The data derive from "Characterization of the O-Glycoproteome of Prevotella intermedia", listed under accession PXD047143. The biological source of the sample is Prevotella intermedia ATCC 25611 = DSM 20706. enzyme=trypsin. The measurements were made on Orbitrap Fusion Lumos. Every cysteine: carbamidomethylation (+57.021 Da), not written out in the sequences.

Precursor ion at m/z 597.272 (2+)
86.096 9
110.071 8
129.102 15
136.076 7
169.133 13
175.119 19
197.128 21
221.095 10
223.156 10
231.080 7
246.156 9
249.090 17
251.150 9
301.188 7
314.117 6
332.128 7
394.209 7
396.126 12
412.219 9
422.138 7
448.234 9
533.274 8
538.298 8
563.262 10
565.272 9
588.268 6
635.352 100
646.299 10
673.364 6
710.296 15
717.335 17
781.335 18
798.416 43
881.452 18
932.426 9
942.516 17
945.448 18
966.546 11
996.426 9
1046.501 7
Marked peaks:
175.119	y(1)
538.298	y(4)
635.352	y(5)
798.416	y(6)
945.448	y(7)
1046.501	y(8)
249.090	b(2)
396.126	b(3)
881.452	y(7)-CH4SO
231.080	b(2)-H2O
332.128	b(3)-CH4SO
221.095	a(2)
565.272	p-CH4SO^2+
588.268	p-H2O^2+
86.096	imm L/I
136.076	imm Y
Rank 1: M(+15.99)TM(+15.99)YPSYIR
Conf.: secure, 99%
Mods: oxidation on M1 and oxidation on M3; Formula: C52H80N12O16S2; Monoisotopic mass: 1192.5257 Da; Share of listed intensity explained: 53%; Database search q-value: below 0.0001; Precursor neutral mass: 1192.529 Da; Residues whose order the peaks leave open: S6-I8